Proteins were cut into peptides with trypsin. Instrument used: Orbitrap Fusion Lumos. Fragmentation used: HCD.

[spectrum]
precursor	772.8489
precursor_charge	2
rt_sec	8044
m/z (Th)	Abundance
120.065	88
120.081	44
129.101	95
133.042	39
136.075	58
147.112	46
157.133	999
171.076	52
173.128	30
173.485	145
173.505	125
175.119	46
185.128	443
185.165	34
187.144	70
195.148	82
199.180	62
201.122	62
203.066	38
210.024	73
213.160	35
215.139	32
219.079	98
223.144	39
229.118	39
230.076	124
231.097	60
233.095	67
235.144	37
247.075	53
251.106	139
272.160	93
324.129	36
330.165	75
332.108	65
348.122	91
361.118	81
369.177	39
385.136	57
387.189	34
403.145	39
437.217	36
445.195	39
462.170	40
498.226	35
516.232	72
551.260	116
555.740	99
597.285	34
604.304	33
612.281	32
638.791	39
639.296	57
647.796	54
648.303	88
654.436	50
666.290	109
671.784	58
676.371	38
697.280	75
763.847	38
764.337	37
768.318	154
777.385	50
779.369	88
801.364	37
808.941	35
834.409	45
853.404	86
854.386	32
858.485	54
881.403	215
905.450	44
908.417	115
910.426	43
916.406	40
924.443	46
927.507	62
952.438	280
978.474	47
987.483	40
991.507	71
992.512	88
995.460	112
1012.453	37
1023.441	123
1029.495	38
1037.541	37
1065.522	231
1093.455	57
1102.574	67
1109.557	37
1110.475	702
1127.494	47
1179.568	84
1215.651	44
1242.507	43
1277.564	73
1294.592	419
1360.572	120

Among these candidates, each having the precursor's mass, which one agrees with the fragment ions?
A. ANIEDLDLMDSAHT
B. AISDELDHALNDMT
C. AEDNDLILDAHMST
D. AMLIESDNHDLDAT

B. The b and y ion matches total 2 for A, 14 for B, 1 for C and 1 for D.

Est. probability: 99%
What each peak is: 120.065 y1 | 251.106 y2 | 801.364 y7 | 1360.572 y12 | 185.128 b2 | 272.160 b3 | 387.189 b4 | 516.232 b5 | 881.403 b8 | 952.438 b9 | 1065.522 b10 | 1179.568 b11 | 1294.592 b12 | 647.796 b12(2+) | 233.095 y2-18 | 348.122 y3-18 | 462.170 y4-18 | 1012.453 y9-17 | 671.784 y12-18(2+) | 369.177 b4-18 | 498.226 b5-18 | 1277.564 b12-17 | 638.791 b12-18(2+) | 639.296 b12-17(2+) | 157.133 a2 | 853.404 a8 | 924.443 a9 | 763.847 prec-18(2+) | 764.337 prec-17(2+) | 173.128 IS-28 internal | 201.122 IS internal | 203.066 SD internal | 219.079 DM-28 internal | 229.118 LD internal | 230.076 ND internal | 247.075 DM internal | 324.129 DHA internal | 332.108 SDE internal | 361.118 NDM internal | 437.217 LDHA internal | 445.195 ISDE internal